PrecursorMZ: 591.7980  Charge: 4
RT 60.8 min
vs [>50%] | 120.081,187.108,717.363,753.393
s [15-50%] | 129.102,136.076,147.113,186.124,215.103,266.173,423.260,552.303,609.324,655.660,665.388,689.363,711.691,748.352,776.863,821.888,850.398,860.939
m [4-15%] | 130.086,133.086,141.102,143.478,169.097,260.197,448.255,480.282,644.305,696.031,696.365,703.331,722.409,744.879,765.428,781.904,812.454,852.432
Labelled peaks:
immonium F	120.081
y1-H2O	129.102
y1-NH3	130.086
immonium Y	136.076
y1	147.113
a2	187.108
b2	215.103
y2	260.197
y3	423.260
y4	552.303
b5	644.305
y15^3	655.660
y5	665.388
y10^2	689.363
b11^2	703.331
y16^3	717.363
y11-NH3^2	744.879
y11^2	753.393
b12^2	776.863
y6	812.454
b13^2	850.398
y13-NH3^2	852.432
y13^2	860.939
Candidates, best first:
#1 DVK[Carbamidomethyl]PM[Oxidation]SQQFRDFFIEYLK (confidence 70%)
#2 [Carbamidomethyl]-DVKPM[Oxidation]SQQFRDFFIEYLK (confidence 10%)
The site of the modification is ambiguous.
From protein: Zinc finger protein sdc-3 (sdc-3, P34706) | Position in protein: 2009-2026 | Organism: Caenorhabditis elegans | Precursor neutral mass: 2363.163 Da

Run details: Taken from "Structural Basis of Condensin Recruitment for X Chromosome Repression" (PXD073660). Source species: Caenorhabditis elegans. Peptides were generated by digestion with trypsin. Measurements were performed with Orbitrap Ascend as the instrument.